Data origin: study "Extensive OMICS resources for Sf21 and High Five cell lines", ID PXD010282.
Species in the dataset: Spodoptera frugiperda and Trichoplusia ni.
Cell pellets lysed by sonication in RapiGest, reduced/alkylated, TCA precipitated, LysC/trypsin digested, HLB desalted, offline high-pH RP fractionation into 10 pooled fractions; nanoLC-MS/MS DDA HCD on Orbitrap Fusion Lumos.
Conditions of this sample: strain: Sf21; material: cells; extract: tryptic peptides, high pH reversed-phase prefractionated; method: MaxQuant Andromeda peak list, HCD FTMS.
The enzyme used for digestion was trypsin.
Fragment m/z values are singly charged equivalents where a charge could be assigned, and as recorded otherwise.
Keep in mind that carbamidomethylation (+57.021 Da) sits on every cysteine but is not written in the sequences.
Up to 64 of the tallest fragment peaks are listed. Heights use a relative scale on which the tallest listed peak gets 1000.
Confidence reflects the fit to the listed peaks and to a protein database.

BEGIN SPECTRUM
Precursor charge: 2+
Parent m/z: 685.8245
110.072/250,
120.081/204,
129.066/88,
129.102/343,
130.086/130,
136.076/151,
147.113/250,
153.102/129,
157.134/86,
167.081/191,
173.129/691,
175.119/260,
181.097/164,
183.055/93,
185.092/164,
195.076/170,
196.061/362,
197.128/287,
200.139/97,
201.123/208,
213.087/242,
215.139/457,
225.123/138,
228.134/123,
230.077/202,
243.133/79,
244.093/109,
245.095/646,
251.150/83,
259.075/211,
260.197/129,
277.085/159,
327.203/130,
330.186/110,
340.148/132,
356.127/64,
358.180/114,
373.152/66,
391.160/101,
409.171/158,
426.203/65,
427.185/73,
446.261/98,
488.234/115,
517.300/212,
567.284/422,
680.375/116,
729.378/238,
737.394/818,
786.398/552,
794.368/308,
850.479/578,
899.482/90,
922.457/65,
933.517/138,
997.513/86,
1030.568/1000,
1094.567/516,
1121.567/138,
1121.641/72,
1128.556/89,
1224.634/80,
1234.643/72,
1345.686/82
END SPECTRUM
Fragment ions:
136.076	imm(Y)
175.119	y1
213.087	b2-CH4SO
228.134	internal-GLG
259.075	b2-H2O
277.085	b2
356.127	b3-H2O
358.180	internal-PM[Oxidation]I
567.284	y5
680.375	y6
737.394	y7
850.479	y8
933.517	y9-CH4SO
997.513	y9
1030.568	y10-CH4SO
1094.567	y10
Rank 1: EM[Oxidation]PM[Oxidation]IGLGTYAR
Confidence in the match: confident
PTMs: oxidation on M2 and oxidation on M4
Mass error: -1.9 ppm
Explained intensity: 36%
Bond coverage: 7 of 11
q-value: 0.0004